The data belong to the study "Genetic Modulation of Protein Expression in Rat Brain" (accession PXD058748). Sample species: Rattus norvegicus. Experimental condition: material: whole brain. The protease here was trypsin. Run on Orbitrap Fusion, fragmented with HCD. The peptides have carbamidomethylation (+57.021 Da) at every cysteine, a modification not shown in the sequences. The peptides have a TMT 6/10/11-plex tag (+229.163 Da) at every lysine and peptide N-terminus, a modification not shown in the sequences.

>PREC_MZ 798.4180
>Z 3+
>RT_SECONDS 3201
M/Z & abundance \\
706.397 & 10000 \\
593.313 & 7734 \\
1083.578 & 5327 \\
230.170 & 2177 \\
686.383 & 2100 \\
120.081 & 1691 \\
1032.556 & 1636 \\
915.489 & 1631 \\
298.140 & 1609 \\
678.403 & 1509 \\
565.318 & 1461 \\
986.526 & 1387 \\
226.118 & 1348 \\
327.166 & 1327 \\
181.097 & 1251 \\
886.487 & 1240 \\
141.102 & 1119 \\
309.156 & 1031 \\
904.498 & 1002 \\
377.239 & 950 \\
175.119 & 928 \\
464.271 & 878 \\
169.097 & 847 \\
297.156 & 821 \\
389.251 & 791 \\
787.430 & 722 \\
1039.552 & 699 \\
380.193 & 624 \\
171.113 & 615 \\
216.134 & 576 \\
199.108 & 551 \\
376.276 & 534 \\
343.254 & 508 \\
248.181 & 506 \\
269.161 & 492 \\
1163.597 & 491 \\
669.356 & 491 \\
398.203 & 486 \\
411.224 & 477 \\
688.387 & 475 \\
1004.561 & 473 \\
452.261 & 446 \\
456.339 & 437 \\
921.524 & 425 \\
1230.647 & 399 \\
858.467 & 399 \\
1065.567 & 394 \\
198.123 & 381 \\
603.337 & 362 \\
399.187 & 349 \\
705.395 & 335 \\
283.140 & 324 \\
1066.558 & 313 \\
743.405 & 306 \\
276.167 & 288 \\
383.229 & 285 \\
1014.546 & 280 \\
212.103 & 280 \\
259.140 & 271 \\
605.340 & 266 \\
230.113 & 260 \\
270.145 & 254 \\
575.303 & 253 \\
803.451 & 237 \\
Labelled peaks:
175.119  y_1
276.167  y_2
389.251  y_3
686.383  y_6
787.430  y_7
858.467  y_8
915.489  y_9
986.526  y_10
1083.578  y_11
1230.647  y_12
377.239  b_1
464.271  b_2
593.313  b_3
706.397  b_4
803.451  b_5
904.498  b_6
1032.556  b_7
1163.597  b_8
259.140  y_2-NH3
669.356  y_6-NH3
1065.567  y_11-H2O
1066.558  y_11-NH3
575.303  b_3-H2O
688.387  b_4-H2O
886.487  b_6-H2O
1014.546  b_7-H2O
565.318  a_3
678.403  a_4
1004.561  a_7
141.102  internal-PA-CO
169.097  internal-PA
171.113  internal-PT-CO
181.097  internal-PT-H2O
199.108  internal-PT
212.103  internal-TQ-H2O
226.118  internal-PAG
230.113  internal-TQ
270.145  internal-ATP
297.156  internal-PAGA
298.140  internal-PAE
309.156  internal-PTQ-H2O
327.166  internal-PTQ
398.203  internal-PAGAT
399.187  internal-TPAE
411.224  internal-PAEI
120.081  Imm-F
230.170  tag ion
Best candidate: FSELPTQMFPAGATPAEITR (confidence 0.99)
Modified residues: only the fixed ones
Molecular formula: C105[13C]4H170N25[15N]O32S
Monoisotopic mass: 2392.2300 Da
Precursor error: +0.9 ppm
Share of listed intensity explained: 89%
Bonds covered: 17 of 19
Order not fixed by the main ion series: P15-E17